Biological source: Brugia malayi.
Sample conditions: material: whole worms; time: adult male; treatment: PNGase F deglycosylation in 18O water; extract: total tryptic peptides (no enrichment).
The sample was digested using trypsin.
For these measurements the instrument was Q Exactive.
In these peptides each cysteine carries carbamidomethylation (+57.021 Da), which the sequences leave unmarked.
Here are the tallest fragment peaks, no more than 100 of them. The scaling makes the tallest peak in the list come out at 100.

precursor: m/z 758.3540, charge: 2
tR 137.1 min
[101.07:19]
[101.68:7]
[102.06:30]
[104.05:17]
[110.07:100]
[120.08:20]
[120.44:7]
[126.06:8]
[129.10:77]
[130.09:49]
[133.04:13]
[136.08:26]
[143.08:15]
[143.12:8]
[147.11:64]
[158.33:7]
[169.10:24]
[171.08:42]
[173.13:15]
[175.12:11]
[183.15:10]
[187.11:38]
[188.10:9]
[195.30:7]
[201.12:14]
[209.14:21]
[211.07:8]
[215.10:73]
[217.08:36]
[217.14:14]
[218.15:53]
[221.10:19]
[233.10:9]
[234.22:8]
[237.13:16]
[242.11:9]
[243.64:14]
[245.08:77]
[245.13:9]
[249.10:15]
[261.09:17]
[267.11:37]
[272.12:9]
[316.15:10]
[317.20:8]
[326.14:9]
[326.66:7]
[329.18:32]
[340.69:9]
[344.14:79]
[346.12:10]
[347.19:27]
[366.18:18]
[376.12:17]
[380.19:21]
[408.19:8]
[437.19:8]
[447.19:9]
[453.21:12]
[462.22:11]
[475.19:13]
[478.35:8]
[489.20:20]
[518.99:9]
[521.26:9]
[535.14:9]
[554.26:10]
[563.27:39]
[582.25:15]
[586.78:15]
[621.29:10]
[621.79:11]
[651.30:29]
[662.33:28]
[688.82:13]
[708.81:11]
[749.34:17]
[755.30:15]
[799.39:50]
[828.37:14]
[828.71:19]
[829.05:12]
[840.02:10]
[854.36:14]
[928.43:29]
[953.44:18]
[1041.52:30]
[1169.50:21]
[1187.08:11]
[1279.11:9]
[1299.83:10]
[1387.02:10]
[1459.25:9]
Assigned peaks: y1 at 147.11 | y2 at 218.15 | y3 at 347.19 | y4 at 462.22 | y5 at 563.27 | y6 at 662.33 | y7 at 799.39 | y8 at 928.43 | y9 at 1041.52 | y9++ at 521.26 | y10++ at 586.78 | y11++ at 651.30 | y12++ at 708.81 | b2 at 215.10 | b3 at 344.14 | b4 at 475.19 | b7 at 854.36 | b8 at 953.44 | b10 at 1169.50 | y1-H2O at 129.10 | y1-NH3 at 130.09 | y2-NH3 at 201.12 | y3-H2O at 329.18 | b3-H2O at 326.14 | a2 at 187.11 | a3 at 316.15 | a4 at 447.19 | prec-H2O++ at 749.34 | internal-HV-CO at 209.14 | internal-TD at 217.08 | internal-ML-CO at 217.14 | internal-EM-CO at 233.10 | internal-HV at 237.13 | internal-DE at 245.08 | internal-ML at 245.13 | internal-EH-H2O at 249.10 | internal-EM at 261.09 | internal-EH at 267.11 | internal-TDE at 346.12 | internal-EHV at 366.18 | internal-DEM at 376.12 | internal-LEH at 380.19 | internal-HVTD at 453.21 | internal-DEML at 489.20 | imm(E) at 102.06 | imm(M) at 104.05 | imm(H) at 110.07
Candidate sequences:
  VDEMLEHVTDEAK: 0.99
PTMs: none | Chemical formula: C63H102N16O25S | Precursor neutral mass: 1514.693 Da | Order taken from the database: none